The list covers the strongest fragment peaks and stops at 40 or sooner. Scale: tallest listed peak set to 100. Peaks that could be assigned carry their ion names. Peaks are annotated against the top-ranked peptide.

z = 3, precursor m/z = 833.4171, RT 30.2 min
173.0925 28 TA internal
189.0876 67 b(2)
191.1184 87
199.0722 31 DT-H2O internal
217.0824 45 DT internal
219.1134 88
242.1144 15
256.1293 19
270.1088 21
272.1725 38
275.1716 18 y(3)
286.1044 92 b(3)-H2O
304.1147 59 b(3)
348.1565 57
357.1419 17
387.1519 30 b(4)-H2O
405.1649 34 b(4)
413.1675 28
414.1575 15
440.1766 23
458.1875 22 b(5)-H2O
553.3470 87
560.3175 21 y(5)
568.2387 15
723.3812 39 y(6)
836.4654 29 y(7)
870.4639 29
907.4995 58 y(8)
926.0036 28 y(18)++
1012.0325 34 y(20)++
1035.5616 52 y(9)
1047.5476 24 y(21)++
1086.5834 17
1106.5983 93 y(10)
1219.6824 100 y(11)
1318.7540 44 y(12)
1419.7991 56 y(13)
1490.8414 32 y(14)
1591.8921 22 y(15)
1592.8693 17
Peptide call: TSDTAGDGTTTATVLAQAIYREGAK
ID confidence: confident
Mods: none
Elemental formula: C104H172N30O41
Theoretical neutral mass: 2497.2296 Da
Mass error: -0.1 ppm
Bond coverage: 17 of 24
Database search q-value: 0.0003
Source protein: Chaperonin GroEL (groEL, A0A0K2G9S5)
Protein positions: 80-104
Order taken from the database: T1-S2, G6-D7, G8-T10, R21-E22, G23-K25

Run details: The sample comes from Nitrospira moscoviensis. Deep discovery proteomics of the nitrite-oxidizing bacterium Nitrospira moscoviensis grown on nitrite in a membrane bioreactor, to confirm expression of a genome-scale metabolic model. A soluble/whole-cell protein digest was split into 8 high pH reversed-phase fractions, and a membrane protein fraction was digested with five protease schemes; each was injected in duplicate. The sample: strain: M-1; genome: NZ_CP011801.1; material: cells; medium: NOB mineral salts medium with nitrite; setting: membrane bioreactor, steady state; extract: membrane protein fraction (DDM solubilised). The protease here was trypsin. The peptides were measured on Q Exactive.